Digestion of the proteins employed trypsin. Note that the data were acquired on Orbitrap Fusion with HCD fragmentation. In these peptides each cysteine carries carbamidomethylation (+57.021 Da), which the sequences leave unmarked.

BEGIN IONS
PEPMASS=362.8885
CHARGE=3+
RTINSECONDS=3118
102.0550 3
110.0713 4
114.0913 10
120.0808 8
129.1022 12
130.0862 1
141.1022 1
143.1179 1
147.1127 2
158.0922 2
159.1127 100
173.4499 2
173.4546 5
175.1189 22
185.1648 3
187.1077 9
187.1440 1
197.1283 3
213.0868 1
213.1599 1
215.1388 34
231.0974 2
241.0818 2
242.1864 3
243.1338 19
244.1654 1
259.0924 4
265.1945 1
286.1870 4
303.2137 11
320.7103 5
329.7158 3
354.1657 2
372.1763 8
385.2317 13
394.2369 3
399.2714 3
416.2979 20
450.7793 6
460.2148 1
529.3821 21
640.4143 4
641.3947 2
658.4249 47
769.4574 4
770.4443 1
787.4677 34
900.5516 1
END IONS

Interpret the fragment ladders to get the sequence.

The precursor's neutral mass is 1085.644 Da, given m/z 362.8885 and charge 3+.

Stepping through the y ions from the C-terminus, beginning from water plus a proton (19.018):
y1 175.1189: +156.1011 = R
y2 303.2137: +128.0948 = K
y3 416.2979: +113.0842 = L/I
y4 529.3821: +113.0842 = L/I
y5 658.4249: +129.0428 = E
y6 787.4677: +129.0428 = E
y7 900.5516: +113.0839 = L/I
Last y ion to whole peptide (MH+): 186.10 = possibly S + V

Together the steps give (186.10 Da)LEELLKR, with each open stretch written as its mass. I and L are not distinguished.

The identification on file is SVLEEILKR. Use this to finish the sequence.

186.10: SV, 186.100 by calculation
Total: 1085.644 Da calculated, 1085.644 Da from the precursor.

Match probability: 0.99
Annotated peaks: 175.12 y1, 303.21 y2, 416.30 y3, 529.38 y4, 265.19 y4++, 658.42 y5, 329.72 y5++, 787.47 y6, 394.24 y6++, 900.55 y7, 450.78 y7++, 187.11 b2, 158.09 y1-NH3, 286.19 y2-NH3, 399.27 y3-NH3, 640.41 y5-H2O, 641.39 y5-NH3, 320.71 y5-H2O++, 769.46 y6-H2O, 770.44 y6-NH3, 385.23 y6-H2O++, 159.11 a2, 185.16 int(VL-CO), 213.16 int(VL), 215.14 int(LE-CO), 231.10 int(EE-CO), 241.08 int(EE-H2O), 242.19 int(LK), 243.13 int(LE), 259.09 int(EE), 354.17 int(LEE-H2O), 372.18 int(LEE), 102.06 imm(E)